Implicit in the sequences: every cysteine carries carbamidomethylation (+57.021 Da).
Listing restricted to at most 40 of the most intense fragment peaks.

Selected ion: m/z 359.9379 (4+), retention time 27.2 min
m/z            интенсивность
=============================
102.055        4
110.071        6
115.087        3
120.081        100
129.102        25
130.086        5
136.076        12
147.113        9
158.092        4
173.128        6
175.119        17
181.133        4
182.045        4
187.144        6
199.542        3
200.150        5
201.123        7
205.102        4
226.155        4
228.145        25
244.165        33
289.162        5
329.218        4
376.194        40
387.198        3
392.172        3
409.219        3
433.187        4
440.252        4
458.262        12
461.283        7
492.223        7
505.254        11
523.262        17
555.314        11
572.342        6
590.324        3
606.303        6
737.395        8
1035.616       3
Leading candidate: RAPIDM(+15.99)FEGTRK
How sure: 90%
Alternative assignments: none
Modified residues: oxidation on M6
Formula: C61H101N19O19S
Calculated monoisotopic mass: 1435.7242 Da
Error: -1.2 ppm
Intensity explained: 43%
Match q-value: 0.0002
Stretches of unproven order: R1-A2, P3-M6, G9-R11
Peak assignments: {"102.055": "Imm-E", "120.081": "Imm-F", "129.102": "y1-H2O", "130.086": "y1-NH3", "147.113": "y1", "200.150": "a2", "228.145": "b2", "461.283": "y4", "590.324": "y5", "737.395": "y6"}
Probable second peptide in the scan: KISEPFSNR/3 at m/z 359.86, with y1 175.119, y2 289.162, b3 329.218, y3 376.194, b4 458.262, y4 523.262, b5 555.314

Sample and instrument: Sample from Schistosoma mansoni. Conditions of this sample: material: esophageal fragment; time: adult, 45 days after mouse infection. The proteins had been digested by trypsin.